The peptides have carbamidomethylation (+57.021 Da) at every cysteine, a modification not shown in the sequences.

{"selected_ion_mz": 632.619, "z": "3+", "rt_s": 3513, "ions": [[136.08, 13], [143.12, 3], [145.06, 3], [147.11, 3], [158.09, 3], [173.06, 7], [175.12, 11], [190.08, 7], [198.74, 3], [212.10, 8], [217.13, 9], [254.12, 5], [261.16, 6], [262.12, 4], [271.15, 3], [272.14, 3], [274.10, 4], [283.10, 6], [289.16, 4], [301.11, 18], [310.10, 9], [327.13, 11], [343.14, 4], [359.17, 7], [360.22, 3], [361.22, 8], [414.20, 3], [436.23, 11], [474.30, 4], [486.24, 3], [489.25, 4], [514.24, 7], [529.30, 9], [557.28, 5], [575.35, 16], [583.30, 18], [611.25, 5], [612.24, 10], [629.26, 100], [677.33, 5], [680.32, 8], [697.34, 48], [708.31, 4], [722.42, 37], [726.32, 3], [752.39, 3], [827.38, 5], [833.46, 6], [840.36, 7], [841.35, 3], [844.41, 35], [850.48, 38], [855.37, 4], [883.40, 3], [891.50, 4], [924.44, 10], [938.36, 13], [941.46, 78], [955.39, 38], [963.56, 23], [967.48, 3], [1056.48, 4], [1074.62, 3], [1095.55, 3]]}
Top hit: NRNEDPNDPFNFFNR [firm]
Modified residues: none | Elemental formula: C82H114N26O27 | Theoretical neutral mass: 1894.8347 Da | Share of listed intensity explained: 63% | Backbone bonds with an ion: 12 of 14 | Protein match: ATP-dependent zinc metalloprotease FtsH (ftsH, A0A0B7GPU4) | Neutral mass: 1894.835 Da | Order not fixed by the main ion series: N1-R2, N3-E4
Explained peaks:
| m/z | ion |
|---|---|
| 158.09 | y1-NH3 |
| 175.12 | y1 |
| 212.10 | internal PN |
| 254.12 | b2-NH3 |
| 262.12 | internal FN |
| 271.15 | b2 |
| 272.14 | y2-NH3 |
| 289.16 | y2 |
| 327.13 | internal DPN |
| 359.17 | internal PFN |
| 414.20 | y6-NH3^2+ |
| 436.23 | y3 |
| 486.24 | a4 |
| 514.24 | b4 |
| 583.30 | y4 |
| 611.25 | b5-H2O |
| 612.24 | b5-NH3 |
| 629.26 | b5 |
| 680.32 | y5-NH3 |
| 697.34 | y5 |
| 708.31 | b6-H2O |
| 726.32 | b6 |
| 827.38 | y6-NH3 |
| 840.36 | b7 |
| 844.41 | y6 |
| 924.44 | y7-NH3 |
| 938.36 | b8-NH3 |
| 941.46 | y7 |
| 955.39 | b8 |
| 1056.48 | y8 |

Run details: Protein digestion was performed with trypsin. Instrument: Q Exactive.